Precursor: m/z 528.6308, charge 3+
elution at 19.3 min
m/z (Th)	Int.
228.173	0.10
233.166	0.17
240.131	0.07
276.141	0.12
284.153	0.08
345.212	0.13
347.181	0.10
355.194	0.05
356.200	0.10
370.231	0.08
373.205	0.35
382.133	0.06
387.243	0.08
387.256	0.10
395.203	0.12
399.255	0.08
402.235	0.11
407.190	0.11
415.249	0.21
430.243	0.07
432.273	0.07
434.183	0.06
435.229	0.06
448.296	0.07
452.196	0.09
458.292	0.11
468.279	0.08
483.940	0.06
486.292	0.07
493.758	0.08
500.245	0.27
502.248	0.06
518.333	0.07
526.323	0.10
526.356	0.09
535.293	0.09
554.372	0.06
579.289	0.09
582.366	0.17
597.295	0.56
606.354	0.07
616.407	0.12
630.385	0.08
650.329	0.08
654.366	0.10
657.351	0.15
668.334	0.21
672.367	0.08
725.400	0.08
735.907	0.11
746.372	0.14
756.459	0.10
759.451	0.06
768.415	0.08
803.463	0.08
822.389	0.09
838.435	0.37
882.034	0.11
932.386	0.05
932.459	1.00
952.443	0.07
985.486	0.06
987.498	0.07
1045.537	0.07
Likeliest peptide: IASTLIFGLAPSHEK [confident, 99%]
Molecular formula: C73H118N18O21; Precursor mass error: -0.8 ppm; Intensity explained: 34%; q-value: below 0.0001; Protein: Cell morphogenesis protein PAG1 (TAO3, P40468); Organism: Saccharomyces cerevisiae; Order not shown by the fragments: A2-T4, I6-F7, S12-K15
Labelled peaks: a4 = 345.212, b4-H2O = 355.194, b4 = 373.205, y3-H2O = 395.203, a5 = 458.292, b5-H2O = 468.279, b5 = 486.292, y4 = 500.245, y5-H2O = 579.289, y5 = 597.295, y11++ = 606.354, y6-H2O = 650.329, y6 = 668.334, y14++ = 735.907, b8 = 803.463, y8 = 838.435

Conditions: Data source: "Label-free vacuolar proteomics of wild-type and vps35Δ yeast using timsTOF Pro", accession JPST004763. The specimen is from Saccharomyces cerevisiae. Recorded for this sample: strain: BY4741; material: isolated vacuoles; genotype: vps35 deletion; time: stationary phase. The proteins had been digested by trypsin. Run on timsTOF Pro.